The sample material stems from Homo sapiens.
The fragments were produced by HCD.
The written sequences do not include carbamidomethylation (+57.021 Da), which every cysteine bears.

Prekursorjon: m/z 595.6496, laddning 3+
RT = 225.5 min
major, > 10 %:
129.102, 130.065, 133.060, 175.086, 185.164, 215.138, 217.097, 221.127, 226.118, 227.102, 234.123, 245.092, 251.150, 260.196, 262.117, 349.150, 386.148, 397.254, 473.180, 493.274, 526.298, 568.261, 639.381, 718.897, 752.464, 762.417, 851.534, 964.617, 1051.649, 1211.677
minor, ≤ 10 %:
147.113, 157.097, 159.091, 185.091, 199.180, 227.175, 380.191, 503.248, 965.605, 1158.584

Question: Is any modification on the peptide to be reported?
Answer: No modification to report.

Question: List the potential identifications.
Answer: NFSPQCSIVLLEHLK
Reliability: 99%

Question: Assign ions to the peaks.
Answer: {"129.102": "y1-H2O+", "147.113": "y1+", "157.097": "internal-SP-CO", "185.091": "internal-SP", "199.180": "internal-LL-CO", "226.118": "internal-PQ", "227.175": "internal-LL", "234.123": "a2+", "245.092": "b2-NH3+", "251.150": "internal-HL", "260.196": "y2+", "262.117": "b2+", "349.150": "b3+", "380.191": "internal-LEH", "386.148": "internal-PQC", "397.254": "y3+", "473.180": "internal-SPQC", "493.274": "internal-LLEH", "526.298": "y4+", "639.381": "y5+", "718.897": "y12++", "752.464": "y6+", "762.417": "y13++", "851.534": "y7+", "964.617": "y8+", "1051.649": "y9+", "1211.677": "y10+"}

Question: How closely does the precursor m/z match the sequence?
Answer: Against the calculated m/z of 595.6503, the error is -1.2 ppm.